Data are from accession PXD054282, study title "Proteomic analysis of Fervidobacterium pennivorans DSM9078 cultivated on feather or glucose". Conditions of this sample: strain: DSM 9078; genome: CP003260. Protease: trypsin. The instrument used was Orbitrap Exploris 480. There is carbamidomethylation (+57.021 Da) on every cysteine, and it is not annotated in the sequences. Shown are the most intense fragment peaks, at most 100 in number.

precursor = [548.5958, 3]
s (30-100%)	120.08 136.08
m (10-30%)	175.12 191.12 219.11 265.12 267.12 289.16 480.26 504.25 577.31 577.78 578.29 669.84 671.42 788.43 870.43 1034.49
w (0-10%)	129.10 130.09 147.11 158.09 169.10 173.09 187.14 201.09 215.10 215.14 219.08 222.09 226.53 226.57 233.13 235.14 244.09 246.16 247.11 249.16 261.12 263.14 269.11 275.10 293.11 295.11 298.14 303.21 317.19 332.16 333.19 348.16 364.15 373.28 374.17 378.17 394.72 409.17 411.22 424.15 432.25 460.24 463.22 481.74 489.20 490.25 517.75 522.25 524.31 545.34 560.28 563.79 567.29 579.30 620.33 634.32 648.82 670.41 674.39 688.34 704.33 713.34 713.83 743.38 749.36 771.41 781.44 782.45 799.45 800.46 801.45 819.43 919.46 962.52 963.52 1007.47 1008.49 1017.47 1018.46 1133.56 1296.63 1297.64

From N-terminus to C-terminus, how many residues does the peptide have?
The peptide is 13 residues long.

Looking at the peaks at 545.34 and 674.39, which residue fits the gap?
The two peaks differ by 129.05; this matches glutamate (E), residue mass 129.04.

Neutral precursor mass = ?
Computed: 1642.766 Da. Method: (m/z − 1.00728) × 3.

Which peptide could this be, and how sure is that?
FAEYVDMNELEKR (99%)

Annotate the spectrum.
y1 +R at 175.12; y2 +K at 303.21; y3 +E at 432.25; y4 +L at 545.34; y5 +E at 674.39; y6 +N at 788.43; y6++ at 394.72; y7 +M at 919.46; y7++ at 460.24; y8 +D at 1034.49; y8++ at 517.75; y9 +V at 1133.56; y9++ at 567.29; y10 +Y at 1296.63; y10++ at 648.82; y11++ +E at 713.34; b2 +FA at 219.11; b3 +E at 348.16; y1-NH3 at 158.09; y6-NH3 at 771.41; y8-NH3 at 1017.47; y11-H2O++ at 704.33; a2 at 191.12; int(AE-CO) at 173.09; int(AE) at 201.09; int(VD) at 215.10; int(YV-CO) at 235.14; int(NE) at 244.09; int(YV) at 263.14; int(EY-CO) at 265.12; int(EY-H2O) at 275.10; int(EY) at 293.11; int(AEY) at 364.15; int(YVD) at 378.17; int(AEYV) at 463.22; imm(F) at 120.08; imm(Y) at 136.08; y10 M+1 at 1297.64

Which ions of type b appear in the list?
b2 and b3.

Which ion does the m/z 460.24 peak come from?
m/z: 460.24 | Ion: y7++ | Description: the last 7 residues (MNELEKR), charge 2+